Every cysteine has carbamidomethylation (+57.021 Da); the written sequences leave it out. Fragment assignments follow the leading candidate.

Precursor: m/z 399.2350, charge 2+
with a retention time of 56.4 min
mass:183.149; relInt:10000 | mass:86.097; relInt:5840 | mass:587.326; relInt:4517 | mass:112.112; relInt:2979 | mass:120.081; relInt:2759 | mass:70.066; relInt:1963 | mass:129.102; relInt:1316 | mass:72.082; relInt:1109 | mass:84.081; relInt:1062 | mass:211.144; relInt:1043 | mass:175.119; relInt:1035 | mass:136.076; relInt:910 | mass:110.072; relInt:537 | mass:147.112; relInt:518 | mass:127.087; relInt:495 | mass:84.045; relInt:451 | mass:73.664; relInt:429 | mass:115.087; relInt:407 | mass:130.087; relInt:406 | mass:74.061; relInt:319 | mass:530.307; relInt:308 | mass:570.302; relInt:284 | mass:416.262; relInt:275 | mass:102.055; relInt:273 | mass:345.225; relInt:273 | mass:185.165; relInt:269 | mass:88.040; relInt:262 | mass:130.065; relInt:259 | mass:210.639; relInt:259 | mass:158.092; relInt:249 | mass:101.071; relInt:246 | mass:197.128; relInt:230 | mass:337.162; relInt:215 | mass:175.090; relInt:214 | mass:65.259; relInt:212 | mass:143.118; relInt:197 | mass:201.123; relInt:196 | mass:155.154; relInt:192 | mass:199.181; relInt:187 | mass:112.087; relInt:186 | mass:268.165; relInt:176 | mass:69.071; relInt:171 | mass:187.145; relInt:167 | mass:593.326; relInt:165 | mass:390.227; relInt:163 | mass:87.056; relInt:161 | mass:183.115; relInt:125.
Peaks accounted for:
175.119  y1 +R
530.307  y4 +IQN
587.326  y5 +G
211.144  b2 +PL
268.165  b3 +G
158.092  y1-NH3
570.302  y5-NH3
183.149  a2
390.227  parent-H2O^2
70.066  Imm-P
84.045  Imm-Q-NH3
86.097  Imm-L/I
87.056  Imm-N
101.071  Imm-Q
112.087  Imm-R-NH3
ID: PLGIQNR
ID confidence: uncertain
Alternative assignments: LPGANAVR (outside chance)
More than one peptide fits the precursor and some of the fragments.

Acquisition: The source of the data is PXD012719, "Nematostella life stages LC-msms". The material is from Nematostella vectensis. For digestion, trypsin was used. Instrument = Q Exactive; fragmentation = HCD.